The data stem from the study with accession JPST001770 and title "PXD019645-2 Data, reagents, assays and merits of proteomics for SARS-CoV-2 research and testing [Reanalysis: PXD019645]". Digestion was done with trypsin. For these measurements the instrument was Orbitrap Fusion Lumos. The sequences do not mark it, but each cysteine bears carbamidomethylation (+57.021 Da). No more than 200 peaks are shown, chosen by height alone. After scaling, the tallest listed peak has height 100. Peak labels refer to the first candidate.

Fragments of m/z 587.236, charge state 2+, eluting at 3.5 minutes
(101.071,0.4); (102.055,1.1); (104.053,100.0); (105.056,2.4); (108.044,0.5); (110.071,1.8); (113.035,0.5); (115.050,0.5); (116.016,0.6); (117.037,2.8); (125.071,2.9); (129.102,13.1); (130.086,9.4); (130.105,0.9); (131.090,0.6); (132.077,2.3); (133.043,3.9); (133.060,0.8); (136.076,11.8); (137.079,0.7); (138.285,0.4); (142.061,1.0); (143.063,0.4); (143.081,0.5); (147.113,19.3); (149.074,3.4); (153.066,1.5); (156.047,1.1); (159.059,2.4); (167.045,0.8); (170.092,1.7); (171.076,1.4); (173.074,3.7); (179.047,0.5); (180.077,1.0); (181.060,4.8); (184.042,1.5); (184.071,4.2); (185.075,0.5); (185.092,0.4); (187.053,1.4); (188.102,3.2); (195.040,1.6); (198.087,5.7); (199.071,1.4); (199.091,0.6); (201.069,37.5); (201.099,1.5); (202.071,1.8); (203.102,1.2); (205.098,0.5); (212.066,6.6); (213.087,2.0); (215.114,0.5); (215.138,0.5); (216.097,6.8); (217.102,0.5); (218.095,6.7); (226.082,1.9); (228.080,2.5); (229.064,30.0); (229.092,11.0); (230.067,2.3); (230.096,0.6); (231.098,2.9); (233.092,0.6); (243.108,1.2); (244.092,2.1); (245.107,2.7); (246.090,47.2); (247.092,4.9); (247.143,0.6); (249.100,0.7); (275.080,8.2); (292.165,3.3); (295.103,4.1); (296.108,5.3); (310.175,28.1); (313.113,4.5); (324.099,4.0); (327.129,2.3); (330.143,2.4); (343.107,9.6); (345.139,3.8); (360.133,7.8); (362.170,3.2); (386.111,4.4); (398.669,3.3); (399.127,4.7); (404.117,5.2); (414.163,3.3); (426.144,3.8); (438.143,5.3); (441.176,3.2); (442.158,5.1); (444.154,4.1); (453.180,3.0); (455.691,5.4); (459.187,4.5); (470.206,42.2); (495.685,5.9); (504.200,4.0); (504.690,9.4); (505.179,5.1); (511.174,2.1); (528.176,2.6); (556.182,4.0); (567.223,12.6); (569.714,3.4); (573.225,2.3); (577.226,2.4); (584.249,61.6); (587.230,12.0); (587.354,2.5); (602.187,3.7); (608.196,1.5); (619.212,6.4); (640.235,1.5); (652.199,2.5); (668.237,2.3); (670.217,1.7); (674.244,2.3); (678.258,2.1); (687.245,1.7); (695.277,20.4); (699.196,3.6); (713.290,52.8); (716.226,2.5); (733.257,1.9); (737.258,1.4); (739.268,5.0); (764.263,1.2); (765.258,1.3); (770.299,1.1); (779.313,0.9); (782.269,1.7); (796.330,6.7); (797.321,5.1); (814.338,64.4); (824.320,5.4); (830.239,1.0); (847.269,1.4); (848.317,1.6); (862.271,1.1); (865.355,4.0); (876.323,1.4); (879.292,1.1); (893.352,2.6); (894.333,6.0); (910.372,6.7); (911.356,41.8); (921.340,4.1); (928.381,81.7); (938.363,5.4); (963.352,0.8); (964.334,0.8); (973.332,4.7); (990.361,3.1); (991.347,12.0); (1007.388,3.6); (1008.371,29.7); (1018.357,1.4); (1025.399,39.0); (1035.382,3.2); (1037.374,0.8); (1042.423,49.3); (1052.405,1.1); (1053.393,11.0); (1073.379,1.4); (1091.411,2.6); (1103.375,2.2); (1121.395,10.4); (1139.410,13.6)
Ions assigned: {"147.113": "y1 +K", "310.175": "y2 +Y", "470.206": "y3 +C", "584.249": "y4 +N", "713.290": "y5 +E", "814.338": "y6 +T", "928.381": "y7 +N", "1042.423": "y8 +N", "246.090": "b2 +MN", "360.133": "b3 +N", "129.102": "y1-18", "130.086": "y1-17", "292.165": "y2-18", "453.180": "y3-17", "567.223": "y4-17", "695.277": "y5-18", "796.330": "y6-18", "398.669": "y6-18^2+", "910.372": "y7-18", "911.356": "y7-17", "455.691": "y7-18^2+", "1025.399": "y8-17", "228.080": "b2-18", "229.064": "b2-17", "343.107": "b3-17", "444.154": "b4-17", "687.245": "b6-17", "847.269": "b7-17", "218.095": "a2", "188.102": "internal NT-28", "198.087": "internal NT-18", "201.099": "internal NN-28", "203.102": "internal TE-28", "213.087": "internal TE-18", "216.097": "internal NT", "226.082": "internal EN-18", "229.092": "internal NN", "231.098": "internal TE", "244.092": "internal EN", "275.080": "internal NC", "296.108": "internal CY-28", "324.099": "internal CY", "327.129": "internal NTE-18", "345.139": "internal NTE", "438.143": "internal NCY", "102.055": "E immonium", "104.053": "M immonium", "133.043": "C(cam) immonium", "136.076": "Y immonium", "105.056": "M immonium 13C", "130.105": "y1-18 13C", "131.090": "y1-17 13C", "137.079": "Y immonium 13C", "199.091": "internal NT-18 13C", "217.102": "internal NT 13C", "230.067": "b2-17 13C", "230.096": "internal NN 13C", "247.092": "b2 13C"}
Top hit: MNNTENCYK
Estimated confidence: confident, 99%
Mods: only the fixed ones
Calculated monoisotopic mass: 1172.4590 Da
Bonds covered: 8 of 8
Neutral mass: 1172.457 Da